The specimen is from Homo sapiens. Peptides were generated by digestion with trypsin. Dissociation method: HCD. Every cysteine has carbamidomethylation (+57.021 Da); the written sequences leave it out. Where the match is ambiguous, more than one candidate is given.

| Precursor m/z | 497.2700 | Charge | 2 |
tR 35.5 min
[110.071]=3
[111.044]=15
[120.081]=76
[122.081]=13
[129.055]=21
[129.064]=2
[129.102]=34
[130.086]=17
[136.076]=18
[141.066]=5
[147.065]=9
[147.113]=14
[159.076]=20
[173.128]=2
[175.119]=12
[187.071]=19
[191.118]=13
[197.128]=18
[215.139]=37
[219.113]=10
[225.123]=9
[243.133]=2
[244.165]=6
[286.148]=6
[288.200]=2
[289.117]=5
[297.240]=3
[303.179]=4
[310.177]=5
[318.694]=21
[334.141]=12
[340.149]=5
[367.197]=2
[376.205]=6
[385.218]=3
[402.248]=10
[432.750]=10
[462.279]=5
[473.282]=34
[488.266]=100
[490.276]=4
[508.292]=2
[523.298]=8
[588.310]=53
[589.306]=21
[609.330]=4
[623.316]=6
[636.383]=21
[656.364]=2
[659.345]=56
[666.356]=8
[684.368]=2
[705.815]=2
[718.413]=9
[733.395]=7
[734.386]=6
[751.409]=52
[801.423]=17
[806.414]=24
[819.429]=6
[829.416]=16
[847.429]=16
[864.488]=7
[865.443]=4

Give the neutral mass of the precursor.
The value is 992.525 Da, the product of (m/z − 1.00728) and 2.

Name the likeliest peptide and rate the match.
ELDLRGYK
Estimated probability: 0.99

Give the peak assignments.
{"parent-H2O^2": 488.266, "y6": 751.409, "a2": 215.139, "y1-H2O": 129.102, "y5": 636.383, "y5^2": 318.694, "imm(Y)": 136.076, "y1-NH3": 130.086, "b7-H2O": 829.416, "b7": 847.429, "y1": 147.113, "y7^2": 432.750, "b2-H2O": 225.123, "y4": 523.298, "b6-H2O": 666.356, "y6-H2O": 733.395, "y7": 864.488, "y6^2": 376.205, "a7": 819.429, "y6-NH3": 734.386, "b3-H2O": 340.149, "y2": 310.177, "b5-H2O": 609.330, "int LRGY": 490.276, "int DLR": 385.218, "y3": 367.197, "b6": 684.368, "b2": 243.133}

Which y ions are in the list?
y1, y2, y3, y4, y5, y6 and y7.

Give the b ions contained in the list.
b2, b6 and b7.

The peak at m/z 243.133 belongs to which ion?
The signal at m/z 243.133 is annotated b2: the first 2 residues (EL), charge 1+.